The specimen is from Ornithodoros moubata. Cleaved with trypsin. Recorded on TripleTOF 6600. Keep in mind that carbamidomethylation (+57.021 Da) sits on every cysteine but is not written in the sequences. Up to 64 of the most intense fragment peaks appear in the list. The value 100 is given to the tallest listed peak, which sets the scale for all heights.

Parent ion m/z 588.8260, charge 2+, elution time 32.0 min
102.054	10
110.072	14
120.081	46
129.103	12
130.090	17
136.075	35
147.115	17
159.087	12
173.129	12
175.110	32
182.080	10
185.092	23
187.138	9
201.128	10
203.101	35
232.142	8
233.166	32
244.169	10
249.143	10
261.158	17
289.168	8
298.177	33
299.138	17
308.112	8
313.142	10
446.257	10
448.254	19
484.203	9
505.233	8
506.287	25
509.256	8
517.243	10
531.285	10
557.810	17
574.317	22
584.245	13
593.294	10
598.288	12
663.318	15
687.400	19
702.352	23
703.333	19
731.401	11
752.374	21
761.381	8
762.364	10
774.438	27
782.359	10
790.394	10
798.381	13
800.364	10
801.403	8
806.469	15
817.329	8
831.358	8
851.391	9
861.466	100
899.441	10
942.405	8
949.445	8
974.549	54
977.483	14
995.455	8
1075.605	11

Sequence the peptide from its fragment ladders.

For precursor m/z 588.8260 and charge 2+: neutral mass 1175.637 Da.

y ladder (C-terminus first), start = water + proton (19.018):
y1 147.115: +128.097 = K
y(n) 446.257: +299.142 = an unassigned stretch
y(n) 574.317: +128.060 = Q
y(n) 687.400: +113.083 = L/I
y(n) 774.438: +87.038 = S
y(n) 861.466: +87.028 = S
y(n) 974.549: +113.083 = L/I
y(n) 1075.605: +101.056 = T
Last y -> MH+ (whole peptide): 101.04 = T

b series (read from the N-terminus; start 1.007, a proton):
b2 203.101: +202.094 = tentatively A + M, or T + T, order unknown
b(n) 731.401: +528.300 = an unassigned stretch

Together the steps give TTLSSLQ<299.142>K, with each open stretch written as its mass. Any L could be I.

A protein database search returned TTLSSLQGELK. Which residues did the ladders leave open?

299.142 = GEL (calculated 299.148)
Total: 1175.640 Da calculated, 1175.637 Da from the precursor.

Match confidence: very strong, 99%
Labelled peaks:
mz,ion
102.05,Imm-E
129.10,y1-H2O
147.12,y1
175.11,a2
185.09,b2-H2O
203.10,b2
298.18,b3-H2O
446.26,y4
574.32,y5
687.40,y6
731.40,b7
774.44,y7
861.47,y8
899.44,b9-H2O
974.55,y9
1075.61,y10